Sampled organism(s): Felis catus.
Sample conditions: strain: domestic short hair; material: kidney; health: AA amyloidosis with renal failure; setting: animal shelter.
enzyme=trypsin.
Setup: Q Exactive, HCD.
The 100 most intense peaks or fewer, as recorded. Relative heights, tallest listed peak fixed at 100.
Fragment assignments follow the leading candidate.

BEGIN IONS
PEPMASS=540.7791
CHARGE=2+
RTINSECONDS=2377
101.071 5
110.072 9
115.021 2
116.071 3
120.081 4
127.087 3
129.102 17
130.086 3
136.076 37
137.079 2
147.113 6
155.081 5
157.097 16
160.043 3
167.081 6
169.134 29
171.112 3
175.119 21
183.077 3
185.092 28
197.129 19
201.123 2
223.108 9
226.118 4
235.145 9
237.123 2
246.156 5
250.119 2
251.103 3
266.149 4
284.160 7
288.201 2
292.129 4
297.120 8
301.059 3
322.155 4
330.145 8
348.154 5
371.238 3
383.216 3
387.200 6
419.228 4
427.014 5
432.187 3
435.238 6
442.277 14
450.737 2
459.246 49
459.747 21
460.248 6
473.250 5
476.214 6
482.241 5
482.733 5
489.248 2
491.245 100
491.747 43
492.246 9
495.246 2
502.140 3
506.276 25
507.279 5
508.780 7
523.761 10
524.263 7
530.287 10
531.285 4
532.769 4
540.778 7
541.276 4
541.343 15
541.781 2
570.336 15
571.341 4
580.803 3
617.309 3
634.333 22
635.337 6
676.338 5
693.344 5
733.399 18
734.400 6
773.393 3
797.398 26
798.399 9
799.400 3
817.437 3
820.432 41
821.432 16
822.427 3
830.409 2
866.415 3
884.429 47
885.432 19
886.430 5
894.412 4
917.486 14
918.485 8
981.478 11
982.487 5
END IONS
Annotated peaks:
y1 +R 175.12
y2 +M(+15.99) 322.16
y3 +L 435.24
y4 +A 506.28
y5 +Q 634.33
y6 +Y 797.40
y7 +S 884.43
y8 +P 981.48
y8^2+ 491.25
b2 +VP 197.13
b3 +S 284.16
y3-CH4SO 371.24
y4-CH4SO 442.28
y4-NH3 489.25
y5-CH4SO 570.34
y5-NH3 617.31
y6-CH4SO 733.40
y7-CH4SO 820.43
y7-H2O 866.42
y8-CH4SO 917.49
y8-CH4SO^2+ 459.25
y8-H2O^2+ 482.24
y8-NH3^2+ 482.73
b3-H2O 266.15
a2 169.13
prec-CH4SO^2+ 508.78
prec^2+ 540.78
int(PS-CO) 157.10
int(PS-H2O) 167.08
int(PS) 185.09
int(SY-CO) 223.11
int(SY) 251.10
int(YQ) 292.13
int(PSY-H2O) 330.15
int(PSY) 348.15
int(PSYQ) 476.21
Q immonium 101.07
Y immonium 136.08
Y immonium isotope 137.08
y8-CH4SO^2+ isotope 459.75
y8-CH4SO^2+ 2nd isotope 460.25
y8^2+ isotope 491.75
y8^2+ 2nd isotope 492.25
y4 isotope 507.28
prec^2+ isotope 541.28
prec^2+ 2nd isotope 541.78
y5-CH4SO isotope 571.34
y5 isotope 635.34
y6-CH4SO isotope 734.40
y6 isotope 798.40
y6 2nd isotope 799.40
y7-CH4SO isotope 821.43
y7 isotope 885.43
y7 2nd isotope 886.43
y8-CH4SO isotope 918.49
y8 isotope 982.49
ID: VPSYQALM(+15.99)R (99%)
Mods: oxidation on M8
Calculated mass: 1079.5434 Da
Error: +0.3 ppm
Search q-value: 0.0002
Protein: VWFA domain-containing protein (COL6A1, A0ABI8AFY4)
Protein positions: 1005-1013
Species: Felis catus
Precursor neutral mass: 1079.544 Da